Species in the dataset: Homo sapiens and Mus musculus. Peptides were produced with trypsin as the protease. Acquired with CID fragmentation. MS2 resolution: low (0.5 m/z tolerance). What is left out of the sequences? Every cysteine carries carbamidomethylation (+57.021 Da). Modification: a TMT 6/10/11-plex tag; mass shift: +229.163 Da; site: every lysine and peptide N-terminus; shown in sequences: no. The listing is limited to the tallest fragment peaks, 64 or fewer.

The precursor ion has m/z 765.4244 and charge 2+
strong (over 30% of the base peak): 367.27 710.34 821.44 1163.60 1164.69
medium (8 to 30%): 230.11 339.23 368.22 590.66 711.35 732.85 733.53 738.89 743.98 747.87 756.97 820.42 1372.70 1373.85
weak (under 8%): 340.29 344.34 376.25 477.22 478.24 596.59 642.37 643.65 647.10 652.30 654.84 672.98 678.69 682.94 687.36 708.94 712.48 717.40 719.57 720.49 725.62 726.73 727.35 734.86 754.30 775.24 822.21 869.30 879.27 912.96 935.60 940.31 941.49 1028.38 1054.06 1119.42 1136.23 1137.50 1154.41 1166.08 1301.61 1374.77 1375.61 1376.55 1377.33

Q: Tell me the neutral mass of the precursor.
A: That works out to 1528.834 Da: (m/z − 1.00728) × 2.

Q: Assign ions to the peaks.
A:
y1 +K: 376.25
y2 +T: 477.22
y3 +I: 590.66
y4 +E: 719.57
y5 +T: 820.42
y6 +D: 935.60
y8 +PM: 1163.60
b1 +H: 367.27
b4 +PMD: 710.34
b6 +TE: 940.31
b8 +IT: 1154.41
a1: 339.23
b1 M+1: 368.22

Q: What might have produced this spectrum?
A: HPMDTEITK
Reliability: 0.99

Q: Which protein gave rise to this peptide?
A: AP-2 complex subunit alpha-2 (Ap2a2, P17427, Mus musculus), residues 858 to 866.